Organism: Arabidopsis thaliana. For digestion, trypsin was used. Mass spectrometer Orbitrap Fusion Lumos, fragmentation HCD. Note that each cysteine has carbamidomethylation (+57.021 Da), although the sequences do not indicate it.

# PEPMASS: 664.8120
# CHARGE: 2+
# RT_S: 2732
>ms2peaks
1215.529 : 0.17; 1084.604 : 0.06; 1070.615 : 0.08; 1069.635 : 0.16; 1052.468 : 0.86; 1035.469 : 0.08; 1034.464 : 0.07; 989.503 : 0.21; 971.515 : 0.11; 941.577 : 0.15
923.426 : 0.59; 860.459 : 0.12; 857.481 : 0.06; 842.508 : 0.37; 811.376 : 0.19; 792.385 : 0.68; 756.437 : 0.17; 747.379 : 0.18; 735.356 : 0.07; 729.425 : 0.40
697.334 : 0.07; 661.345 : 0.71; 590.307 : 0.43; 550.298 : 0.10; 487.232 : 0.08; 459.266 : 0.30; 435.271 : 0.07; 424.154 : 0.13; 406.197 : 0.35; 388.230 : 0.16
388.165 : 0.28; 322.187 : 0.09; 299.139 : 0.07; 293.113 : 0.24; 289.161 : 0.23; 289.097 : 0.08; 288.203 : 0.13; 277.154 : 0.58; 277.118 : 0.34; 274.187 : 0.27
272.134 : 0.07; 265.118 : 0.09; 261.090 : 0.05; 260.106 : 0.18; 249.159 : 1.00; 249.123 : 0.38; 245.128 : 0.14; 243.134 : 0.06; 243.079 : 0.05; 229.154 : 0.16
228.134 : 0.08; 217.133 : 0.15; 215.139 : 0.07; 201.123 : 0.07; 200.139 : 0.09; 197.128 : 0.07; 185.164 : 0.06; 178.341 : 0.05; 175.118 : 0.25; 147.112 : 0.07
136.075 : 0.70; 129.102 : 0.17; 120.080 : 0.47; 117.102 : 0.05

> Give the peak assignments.
immonium Y at 136.075; y1 at 175.118; AVG internal at 228.134; EM-H2O internal at 243.079; a2 at 249.159; EM internal at 261.090; YE-CO internal at 265.118; y3-NH3 at 272.134; b2 at 277.154; y3 at 289.161; YE internal at 293.113; y4 at 388.230; b3 at 406.197; YEM internal at 424.154; y5 at 459.266; y6 at 590.307; y7 at 661.345; y8 at 792.385; y9 at 923.426; y10-H2O at 1034.464; y10-H2O iso1 at 1035.469; y10 at 1052.468; y11 at 1215.529

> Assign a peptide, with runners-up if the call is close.
IYEMMAMAVGGR (secure, 99%)
Looks chimeric with: VCQVIGAIVDVR (2+, m/z 664.88): b2 at 260.106; y2 at 274.187; b3 at 388.165; b4 at 487.232; y7 at 729.425; y8 at 842.508; y9 at 941.577; y10 at 1069.635